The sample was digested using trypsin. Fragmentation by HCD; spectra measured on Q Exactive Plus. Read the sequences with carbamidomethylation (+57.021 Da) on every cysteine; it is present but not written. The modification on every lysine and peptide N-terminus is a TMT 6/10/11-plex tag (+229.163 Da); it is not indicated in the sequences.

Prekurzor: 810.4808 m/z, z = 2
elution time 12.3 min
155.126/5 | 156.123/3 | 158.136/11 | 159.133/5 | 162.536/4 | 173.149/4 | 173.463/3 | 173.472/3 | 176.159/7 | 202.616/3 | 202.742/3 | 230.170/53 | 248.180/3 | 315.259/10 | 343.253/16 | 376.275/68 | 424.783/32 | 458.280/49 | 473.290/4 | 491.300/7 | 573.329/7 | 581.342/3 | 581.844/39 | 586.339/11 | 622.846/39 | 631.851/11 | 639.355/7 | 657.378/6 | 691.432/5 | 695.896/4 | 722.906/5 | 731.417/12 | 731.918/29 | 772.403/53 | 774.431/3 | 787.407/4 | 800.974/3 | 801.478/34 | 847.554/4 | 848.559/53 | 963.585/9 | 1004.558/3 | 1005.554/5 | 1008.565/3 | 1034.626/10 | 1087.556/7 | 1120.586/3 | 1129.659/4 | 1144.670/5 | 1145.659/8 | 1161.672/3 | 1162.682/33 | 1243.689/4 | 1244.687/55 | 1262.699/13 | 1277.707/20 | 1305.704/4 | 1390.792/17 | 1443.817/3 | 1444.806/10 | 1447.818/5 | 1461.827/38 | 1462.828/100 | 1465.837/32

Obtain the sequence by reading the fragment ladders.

With a charge of 2+, the precursor at m/z 810.4808 amounts to 1618.947 Da as a neutral molecule.

From the C-terminus, the y series, with water plus one proton (19.018) as its origin:
y1 376.275: +357.257 = K(+229.16)
y2 491.300: +115.025 = D
y3 848.559: +357.259 = K(+229.16)
y4 963.585: +115.026 = D
y5 1034.626: +71.041 = A
y6 1162.682: +128.056 = Q
y7 1277.707: +115.025 = D
Last y ion to whole peptide (MH+): 342.25 = L/I with the terminal +229.16

Reading the b ions from the N-terminus, with a proton (1.007) as the start:
b1 343.253: +342.246 = L/I with the terminal +229.16
b2 458.280: +115.027 = D
b3 586.339: +128.059 = Q
b4 657.378: +71.039 = A
b5 772.403: +115.025 = D
b6 1129.659: +357.256 = K(+229.16)
b7 1244.687: +115.028 = D
Interval from the last b ion to the full peptide (MH+ less H2O): 357.26 = K(+229.16)

Record: peptide LDQADKDK, matched; mass 1618.950 Da, calculated. Note that the steps do not separate L from I.

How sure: 99%
Peaks accounted for:
230.170,whole tag
315.259,a1
343.253,b1
376.275,y1
458.280,b2
473.290,y2-H2O
491.300,y2
573.329,y6-NH3^2
581.844,y6^2
586.339,b3
622.846,b7^2
639.355,y7^2
657.378,b4
772.403,b5
801.478,parent-H2O^2
848.559,y3
963.585,y4
1034.626,y5
1129.659,b6
1144.670,y6-H2O
1145.659,y6-NH3
1162.682,y6
1244.687,b7
1277.707,y7